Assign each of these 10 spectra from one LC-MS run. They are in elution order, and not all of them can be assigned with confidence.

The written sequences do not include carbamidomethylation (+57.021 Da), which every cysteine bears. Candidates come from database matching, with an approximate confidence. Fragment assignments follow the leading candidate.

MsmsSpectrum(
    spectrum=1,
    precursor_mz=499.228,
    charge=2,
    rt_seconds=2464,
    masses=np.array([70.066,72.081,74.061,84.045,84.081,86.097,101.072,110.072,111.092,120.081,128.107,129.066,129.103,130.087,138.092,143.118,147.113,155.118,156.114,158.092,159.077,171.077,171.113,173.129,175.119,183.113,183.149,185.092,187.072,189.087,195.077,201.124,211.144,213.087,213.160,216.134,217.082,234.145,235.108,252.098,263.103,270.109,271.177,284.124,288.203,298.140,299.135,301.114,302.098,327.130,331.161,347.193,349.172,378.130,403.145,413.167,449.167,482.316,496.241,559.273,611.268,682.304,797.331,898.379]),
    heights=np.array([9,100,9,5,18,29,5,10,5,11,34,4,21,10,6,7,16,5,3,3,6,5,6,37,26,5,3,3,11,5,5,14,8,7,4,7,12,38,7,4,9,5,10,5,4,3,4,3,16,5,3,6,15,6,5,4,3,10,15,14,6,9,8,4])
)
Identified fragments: 147.11: y1+ +K | 234.15: y2+ +S | 349.17: y3+ +D | 496.24: y4+ +F | 611.27: y5+ +D | 682.30: y6+ +A | 797.33: y7+ +D | 898.38: y8+ +T | 201.12: b2+ +VT | 129.10: y1-H2O+ | 130.09: y1-NH3+ | 216.13: y2-H2O+ | 331.16: y3-H2O+ | 183.11: b2-H2O+ | 298.14: b3-H2O+ | 173.13: a2+ | 159.08: DA-CO internal | 187.07: DA internal | 189.09: TD-CO internal | 217.08: TD internal | 235.11: DF-CO internal | 263.10: DF internal | 302.10: DAD internal | 378.13: DFD internal | 403.15: TDAD internal | 449.17: DADF internal | 72.08: imm(V) | 74.06: imm(T) | 84.08: imm(K-NH3) | 120.08: imm(F)
Best match: VTDADFDSK
ID confidence: 0.99
Monoisotopic mass: 996.4400 Da; Neutral mass: 996.441 Da

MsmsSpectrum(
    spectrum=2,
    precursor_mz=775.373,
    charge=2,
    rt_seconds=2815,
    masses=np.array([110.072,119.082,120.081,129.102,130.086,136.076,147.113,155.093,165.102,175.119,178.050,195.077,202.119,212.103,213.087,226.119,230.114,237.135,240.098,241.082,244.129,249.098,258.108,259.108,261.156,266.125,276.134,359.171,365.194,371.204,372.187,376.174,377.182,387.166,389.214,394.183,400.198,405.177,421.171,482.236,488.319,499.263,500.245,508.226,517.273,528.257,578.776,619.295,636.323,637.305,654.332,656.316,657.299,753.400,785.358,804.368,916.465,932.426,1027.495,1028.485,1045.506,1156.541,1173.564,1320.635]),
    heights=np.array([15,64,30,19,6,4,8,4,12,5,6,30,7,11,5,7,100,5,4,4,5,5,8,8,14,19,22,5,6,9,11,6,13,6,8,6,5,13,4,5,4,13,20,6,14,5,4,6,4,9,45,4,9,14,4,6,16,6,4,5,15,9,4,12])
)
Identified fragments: 147.11: y1+ +K | 261.16: y2+ +N | 389.21: y3+ +Q | 517.27: y4+ +Q | 654.33: y5+ +H | 753.40: y6+ +V | 916.47: y7+ +Y | 1045.51: y8+ +E | 1173.56: y9+ +Q | 1320.64: y10+ +F | 230.11: b2+ +TQ | 377.18: b3+ +F | 129.10: y1-H2O+ | 130.09: y1-NH3+ | 244.13: y2-NH3+ | 371.20: y3-H2O+ | 372.19: y3-NH3+ | 499.26: y4-H2O+ | 500.25: y4-NH3+ | 637.31: y5-NH3+ | 1027.50: y8-H2O+ | 1028.49: y8-NH3+ | 1156.54: y9-NH3+ | 578.78: y9-NH3++ | 212.10: b2-H2O+ | 213.09: b2-NH3+ | 359.17: b3-H2O+ | 202.12: a2+ | 237.14: VH internal | 240.10: QE-H2O internal | 258.11: QE internal | 266.13: HQ internal | 276.13: QF internal | 365.19: VHQ internal | 387.17: FQE-H2O internal | 394.18: HQQ internal | 400.20: YVH internal | 405.18: FQE internal | 421.17: QEY internal | 508.23: HQQN internal | 528.26: YVHQ internal | 110.07: imm(H) | 120.08: imm(F) | 136.08: imm(Y)
Best match: TQFQEYVHQQNK
ID confidence: 0.99
Monoisotopic mass: 1548.7321 Da; Species: Staphylococcus aureus; Neutral mass: 1548.731 Da

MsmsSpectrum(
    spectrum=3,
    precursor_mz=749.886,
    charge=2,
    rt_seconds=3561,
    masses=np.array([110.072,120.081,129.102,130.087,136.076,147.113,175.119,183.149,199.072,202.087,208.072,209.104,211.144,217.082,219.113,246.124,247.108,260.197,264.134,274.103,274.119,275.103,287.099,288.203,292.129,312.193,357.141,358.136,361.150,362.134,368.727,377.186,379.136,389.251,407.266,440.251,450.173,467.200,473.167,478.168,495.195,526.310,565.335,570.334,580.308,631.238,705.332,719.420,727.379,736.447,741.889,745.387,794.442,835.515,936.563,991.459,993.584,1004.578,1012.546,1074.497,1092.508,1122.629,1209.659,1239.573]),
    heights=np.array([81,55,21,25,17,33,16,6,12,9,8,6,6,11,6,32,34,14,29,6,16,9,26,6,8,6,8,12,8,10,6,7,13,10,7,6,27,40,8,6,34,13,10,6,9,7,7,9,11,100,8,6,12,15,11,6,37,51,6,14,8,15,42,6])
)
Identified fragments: 147.11: y1+ +K | 260.20: y2+ +I | 407.27: y3+ +F | 565.34: y5+ +GT | 794.44: y7+ +TQ | 1004.58: y9+ +PL | 287.10: b3+ +DGN | 358.14: b4+ +A | 495.20: b5+ +H | 705.33: b7+ +PL | 991.46: b10+ +TQG | 1092.51: b11+ +T | 1239.57: b12+ +F | 129.10: y1-H2O+ | 130.09: y1-NH3+ | 478.17: b5-NH3+ | 1074.50: b11-H2O+ | 467.20: a5+ | 312.19: PLT internal | 440.25: PLTQ internal | 110.07: imm(H) | 120.08: imm(F)
Best match: DGNAHPLTQGTFIK
ID confidence: 0.99
Monoisotopic mass: 1497.7576 Da; Species: Staphylococcus aureus; Neutral mass: 1497.757 Da

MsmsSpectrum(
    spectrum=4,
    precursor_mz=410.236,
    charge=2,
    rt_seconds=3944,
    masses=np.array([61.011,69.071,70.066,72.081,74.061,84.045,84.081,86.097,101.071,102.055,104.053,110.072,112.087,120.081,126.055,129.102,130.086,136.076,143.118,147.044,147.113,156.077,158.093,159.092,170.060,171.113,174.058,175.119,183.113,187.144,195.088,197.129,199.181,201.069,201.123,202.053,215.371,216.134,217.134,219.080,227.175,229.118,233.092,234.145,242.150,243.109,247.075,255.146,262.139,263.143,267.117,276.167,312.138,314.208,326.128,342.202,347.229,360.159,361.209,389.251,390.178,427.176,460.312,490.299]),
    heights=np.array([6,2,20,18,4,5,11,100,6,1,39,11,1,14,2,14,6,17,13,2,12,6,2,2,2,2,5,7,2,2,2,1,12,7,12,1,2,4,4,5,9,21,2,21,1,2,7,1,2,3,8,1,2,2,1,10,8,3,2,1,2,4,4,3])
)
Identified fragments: 147.11: y1+ +K | 234.15: y2+ +S | 347.23: y3+ +L | 460.31: y4+ +L | 247.08: b2+ +MD | 360.16: b3+ +L | 129.10: y1-H2O+ | 130.09: y1-NH3+ | 216.13: y2-H2O+ | 219.08: a2+ | 183.11: LS-H2O internal | 199.18: LL-CO internal | 201.12: LS internal | 227.18: LL internal | 229.12: DL internal | 314.21: LLS internal | 342.20: DLL internal | 84.08: imm(K-NH3) | 86.10: imm(L/I) | 104.05: imm(M)
Best match: MDLLLSK
ID confidence: 0.65
Lower-ranked matches: MDILISK [0.35]
The I/L forms fit the peaks equally well.
Neutral mass: 818.457 Da

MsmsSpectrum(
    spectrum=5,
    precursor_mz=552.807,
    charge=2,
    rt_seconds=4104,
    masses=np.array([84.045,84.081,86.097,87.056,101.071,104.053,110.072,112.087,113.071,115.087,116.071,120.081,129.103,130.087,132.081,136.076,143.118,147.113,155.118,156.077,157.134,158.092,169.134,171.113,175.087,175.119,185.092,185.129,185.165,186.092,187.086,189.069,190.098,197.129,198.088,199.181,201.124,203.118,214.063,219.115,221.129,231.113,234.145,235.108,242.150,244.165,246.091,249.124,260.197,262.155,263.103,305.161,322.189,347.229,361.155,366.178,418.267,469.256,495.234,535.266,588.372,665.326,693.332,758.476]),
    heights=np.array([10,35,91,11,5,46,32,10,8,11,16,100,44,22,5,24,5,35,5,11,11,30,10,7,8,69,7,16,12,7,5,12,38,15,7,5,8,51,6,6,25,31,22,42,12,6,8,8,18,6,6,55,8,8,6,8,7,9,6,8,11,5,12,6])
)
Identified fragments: 147.11: y1+ +K | 234.15: y2+ +S | 347.23: y3+ +I | 418.27: y4+ +A | 588.37: y6+ +GL | 758.48: y8+ +GL | 189.07: b2+ +MG | 246.09: b3+ +G | 129.10: y1-H2O+ | 130.09: y1-NH3+ | 242.15: GLA internal | 84.08: imm(K-NH3) | 86.10: imm(L/I) | 104.05: imm(M)
Best match: MGGTGLGLAISK
ID confidence: 0.99
Monoisotopic mass: 1103.6009 Da; Neutral mass: 1103.599 Da

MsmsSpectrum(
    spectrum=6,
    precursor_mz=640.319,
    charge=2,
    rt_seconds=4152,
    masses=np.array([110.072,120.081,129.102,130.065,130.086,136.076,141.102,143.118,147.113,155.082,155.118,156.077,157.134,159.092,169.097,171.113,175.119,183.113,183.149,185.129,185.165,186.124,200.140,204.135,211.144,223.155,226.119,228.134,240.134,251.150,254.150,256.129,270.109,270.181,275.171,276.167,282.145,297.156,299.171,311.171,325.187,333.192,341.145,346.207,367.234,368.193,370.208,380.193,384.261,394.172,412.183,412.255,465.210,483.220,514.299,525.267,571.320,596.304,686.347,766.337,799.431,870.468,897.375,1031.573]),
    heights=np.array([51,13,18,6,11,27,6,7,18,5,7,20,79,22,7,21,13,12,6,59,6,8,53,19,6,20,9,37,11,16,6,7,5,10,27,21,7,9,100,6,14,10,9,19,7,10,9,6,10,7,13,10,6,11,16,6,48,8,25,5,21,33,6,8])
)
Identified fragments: 147.11: y1+ +K | 333.19: y2+ +W | 766.34: y7+ | 897.38: y8+ +M | 171.11: b2+ +VA | 270.18: b3+ +V | 129.10: y1-H2O+ | 130.09: y1-NH3+ | 143.12: a2+ | 159.09: imm(W)
Best match: VAVIMGSSSDWK
ID confidence: 0.99
Monoisotopic mass: 1278.6278 Da; Neutral mass: 1278.623 Da

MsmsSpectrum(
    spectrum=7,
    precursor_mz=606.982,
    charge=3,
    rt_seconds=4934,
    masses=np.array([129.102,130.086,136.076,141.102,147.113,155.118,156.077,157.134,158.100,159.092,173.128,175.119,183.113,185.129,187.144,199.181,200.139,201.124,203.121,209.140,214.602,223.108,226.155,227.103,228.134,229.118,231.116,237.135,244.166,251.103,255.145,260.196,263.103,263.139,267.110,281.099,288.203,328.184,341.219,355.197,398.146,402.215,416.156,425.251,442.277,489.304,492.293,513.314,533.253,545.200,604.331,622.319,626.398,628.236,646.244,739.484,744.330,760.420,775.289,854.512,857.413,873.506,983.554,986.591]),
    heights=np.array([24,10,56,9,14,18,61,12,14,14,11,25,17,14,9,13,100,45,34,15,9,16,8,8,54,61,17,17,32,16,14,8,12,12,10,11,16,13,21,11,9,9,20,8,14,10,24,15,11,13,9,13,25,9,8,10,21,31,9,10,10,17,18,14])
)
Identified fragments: 147.11: y1+ +K | 244.17: y2+ +P | 622.32: y5+ +SYQ | 237.14: b2+ +HV | 744.33: b7+ | 857.41: b8+ +L | 129.10: y1-H2O+ | 130.09: y1-NH3+ | 226.16: y2-H2O+ | 355.20: y3-NH3+ | 209.14: a2+ | 136.08: imm(Y)
Best match: HVFDSTGLLNISYQPK
ID confidence: 0.90
Monoisotopic mass: 1817.9312 Da; Neutral mass: 1817.924 Da
Apparently also in the isolation window: NILLGVDTQLK/2 at m/z 607.36, with 228.13: b2+ | 260.20: y2+ | 341.22: b3+ | 489.30: y4+ | 604.33: y5+ | 760.42: y7+ | 873.51: y8+ | 986.59: y9+

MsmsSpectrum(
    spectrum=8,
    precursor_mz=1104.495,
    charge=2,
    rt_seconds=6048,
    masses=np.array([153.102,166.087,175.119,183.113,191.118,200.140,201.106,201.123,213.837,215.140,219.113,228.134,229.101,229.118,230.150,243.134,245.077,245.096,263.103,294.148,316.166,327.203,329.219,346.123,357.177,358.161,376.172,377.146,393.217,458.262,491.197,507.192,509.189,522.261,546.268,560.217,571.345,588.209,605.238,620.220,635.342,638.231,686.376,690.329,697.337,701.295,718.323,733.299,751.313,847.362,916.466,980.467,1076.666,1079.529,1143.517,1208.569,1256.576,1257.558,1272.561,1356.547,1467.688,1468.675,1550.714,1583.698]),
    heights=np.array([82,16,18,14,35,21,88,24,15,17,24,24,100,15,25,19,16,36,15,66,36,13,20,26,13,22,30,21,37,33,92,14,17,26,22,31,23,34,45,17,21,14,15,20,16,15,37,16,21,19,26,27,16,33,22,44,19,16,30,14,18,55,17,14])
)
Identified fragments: 294.15: y2+ +M[+15.9949]K | 393.22: y3+ +V | 522.26: y4+ +E | 635.34: y5+ +I | 980.47: y8+ +TED | 1143.52: y9+ +Y | 1272.56: y10+ +E | 219.11: b2+ +AF | 316.17: b3+ +P | 230.15: y2-CH4SO+ | 329.22: y3-CH4SO+ | 458.26: y4-CH4SO+ | 571.35: y5-CH4SO+ | 686.38: y6-CH4SO+ | 916.47: y8-CH4SO+ | 1079.53: y9-CH4SO+ | 1208.57: y10-CH4SO+ | 1550.71: y13-CH4SO+ | 201.11: b2-H2O+ | 191.12: a2+ | 346.12: TED internal | 357.18: NIE internal | 358.16: EDI internal | 376.17: FPM internal | 377.15: FDN internal | 491.20: PMFD internal | 509.19: YTED internal | 605.24: PMFDN internal | 718.32: PMFDNI internal
Best match: AFPMFDNIEYTEDIEVM[+15.9949]K
ID confidence: 0.99
Monoisotopic mass: 2206.9803 Da; Species: Staphylococcus aureus; Neutral mass: 2206.975 Da

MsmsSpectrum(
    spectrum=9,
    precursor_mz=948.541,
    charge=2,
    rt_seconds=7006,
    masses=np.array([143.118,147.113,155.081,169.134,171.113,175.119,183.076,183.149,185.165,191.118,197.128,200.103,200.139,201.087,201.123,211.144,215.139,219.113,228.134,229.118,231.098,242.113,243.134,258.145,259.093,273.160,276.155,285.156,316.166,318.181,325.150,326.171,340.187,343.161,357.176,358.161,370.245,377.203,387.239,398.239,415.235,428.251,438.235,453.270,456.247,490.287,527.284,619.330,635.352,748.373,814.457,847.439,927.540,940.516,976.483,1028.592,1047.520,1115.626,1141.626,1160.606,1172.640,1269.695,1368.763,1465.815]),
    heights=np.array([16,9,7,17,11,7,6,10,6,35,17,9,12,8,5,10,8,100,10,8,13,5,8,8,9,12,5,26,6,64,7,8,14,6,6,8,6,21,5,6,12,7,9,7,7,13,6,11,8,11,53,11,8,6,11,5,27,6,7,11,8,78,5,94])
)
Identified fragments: 175.12: y1+ +R | 814.46: y7+ | 927.54: y8+ +L | 1028.59: y9+ +T | 1115.63: y10+ +S | 1172.64: y11+ +G | 1269.70: y12+ +P | 635.35: y12++ | 1368.76: y13+ +V | 1465.82: y14+ +P | 219.11: b2+ +AF | 318.18: b3+ +V | 191.12: a2+ | 155.08: PG internal | 169.13: PV-CO internal | 183.15: IP-CO internal | 197.13: PV internal | 211.14: IP internal | 215.14: TL internal | 242.11: PGS internal | 343.16: PGST internal | 438.24: PVPGS internal | 456.25: PGSTL internal
Best match: AFVIPVPGSTLPSVIGWR
ID confidence: 0.99
Monoisotopic mass: 1895.0669 Da; Neutral mass: 1895.067 Da
Apparently also in the isolation window: GLNIEFKPLELTEAQLAEVEELTEK/3 at m/z 948.51, with 147.11: y1+ | 171.11: b2+ | 276.16: y2+ | 285.16: b3+ | 377.20: y3+ | 398.24: b4+ | 490.29: y4+ | 527.28: b5+ | 619.33: y5+ | 748.37: y6+ | 847.44: y7+ | 976.48: y8+ | 1047.52: y9+ | 1141.63: b10+ | 1160.61: y10+

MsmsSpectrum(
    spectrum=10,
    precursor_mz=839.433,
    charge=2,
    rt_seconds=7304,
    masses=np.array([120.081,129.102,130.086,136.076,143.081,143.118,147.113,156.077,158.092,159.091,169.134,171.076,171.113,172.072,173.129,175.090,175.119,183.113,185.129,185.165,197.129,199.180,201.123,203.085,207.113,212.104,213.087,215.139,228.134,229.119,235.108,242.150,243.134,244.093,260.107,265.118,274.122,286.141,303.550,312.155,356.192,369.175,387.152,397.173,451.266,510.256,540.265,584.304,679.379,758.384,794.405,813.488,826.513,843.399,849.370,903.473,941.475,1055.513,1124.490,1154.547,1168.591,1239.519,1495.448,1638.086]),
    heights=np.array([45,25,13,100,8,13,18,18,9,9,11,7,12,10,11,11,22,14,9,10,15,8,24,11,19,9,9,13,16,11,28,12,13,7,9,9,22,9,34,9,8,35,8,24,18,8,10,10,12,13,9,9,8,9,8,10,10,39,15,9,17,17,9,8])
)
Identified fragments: 175.12: y1+ +R | 451.27: y3+ +YI | 679.38: y5+ +LD | 794.41: y6+ +D | 941.48: y7+ +F | 1055.51: y8+ +N | 1168.59: y9+ +I | 397.17: b4+ | 510.26: b5+ +L | 158.09: y1-NH3+ | 369.18: a4+ | 286.14: GDL internal | 120.08: imm(F) | 136.08: imm(Y)
Best match: [-17.0265]-QGDLLINFDLDYIR
ID confidence: 0.90
Monoisotopic mass: 1676.8410 Da; Species: Staphylococcus aureus; Neutral mass: 1676.851 Da

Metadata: The sample was obtained from Staphylococcus aureus. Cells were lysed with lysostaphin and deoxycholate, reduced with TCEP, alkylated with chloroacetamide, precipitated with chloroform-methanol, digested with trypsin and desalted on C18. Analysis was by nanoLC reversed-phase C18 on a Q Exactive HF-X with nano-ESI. Sample conditions: strain: SA191REV (sequence type 239); material: cells; medium: LB. The peptides result from digestion with trypsin.